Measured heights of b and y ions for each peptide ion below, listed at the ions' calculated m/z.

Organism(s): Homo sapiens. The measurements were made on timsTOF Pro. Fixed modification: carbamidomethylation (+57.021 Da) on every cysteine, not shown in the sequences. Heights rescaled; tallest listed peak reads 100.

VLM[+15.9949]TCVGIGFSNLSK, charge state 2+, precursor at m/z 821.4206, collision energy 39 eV
234.145 80 y2
360.195 41 b3
461.243 11 b4
548.304 25 y5
621.273 70 b5
695.372 47 y6
752.394 63 y7
777.363 10 b7
865.478 23 y8
890.447 50 b8
922.499 100 y9
947.469 29 b9
1021.568 24 y10
1181.569 23 b11
1181.598 50 y11

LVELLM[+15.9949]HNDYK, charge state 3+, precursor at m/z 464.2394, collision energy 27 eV
310.176 45 y2
342.202 57 b3
425.203 48 y3
455.286 44 b4
468.716 54 y7^2
525.258 55 y8^2
539.246 38 y4
589.779 87 y9^2
639.313 55 y10^2
676.305 100 y5
823.340 87 y6
936.424 30 y7
1178.551 8 y9

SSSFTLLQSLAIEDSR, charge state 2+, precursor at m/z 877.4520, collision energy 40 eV
262.151 88 y2
377.178 58 y3
506.221 100 y4
510.219 44 b5
619.305 21 y5
623.304 83 b6
690.342 23 y6
736.388 36 b7
803.426 55 y7
890.458 55 y8
951.478 31 b9
1018.516 42 y9
1064.562 32 b10
1131.600 53 y10
1135.599 38 b11
1244.684 32 y11
1345.732 21 y12

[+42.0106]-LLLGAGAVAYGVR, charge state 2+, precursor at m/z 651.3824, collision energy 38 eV
269.186 44 b2
331.209 6 y3
382.270 15 b3
439.292 5 b4
494.272 18 y4
510.329 21 b5
565.309 43 y5
567.350 36 b6
638.387 27 b7
664.378 51 y6
735.415 31 y7
737.456 19 b8
792.436 41 y8
863.473 24 y9
920.495 79 y10
1033.579 100 y11
1146.663 12 y12

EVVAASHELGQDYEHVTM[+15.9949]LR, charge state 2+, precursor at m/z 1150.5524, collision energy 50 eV
229.118 100 b2
328.187 57 b3
399.224 57 b4
435.238 54 y3
470.261 52 b5
536.286 86 y4
557.293 42 b6
694.352 26 b7
823.394 22 b8
936.479 49 b9
1064.519 48 y8
1121.559 27 b11
1179.546 73 y9

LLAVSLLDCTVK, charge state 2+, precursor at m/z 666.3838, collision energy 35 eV
227.175 48 b2
298.213 100 b3
347.229 28 y3
397.281 21 b4
484.313 26 b5
507.260 55 y4
597.397 24 b6
622.286 96 y5
735.371 87 y6
848.455 53 y7
935.487 43 y8
1034.555 34 y9
1105.592 74 y10
1185.655 6 b11
1218.676 21 y11

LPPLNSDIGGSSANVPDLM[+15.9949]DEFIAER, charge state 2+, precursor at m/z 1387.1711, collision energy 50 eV
304.162 100 y2
764.394 51 y6
850.467 89 b8
1139.540 24 y9
1351.620 22 y11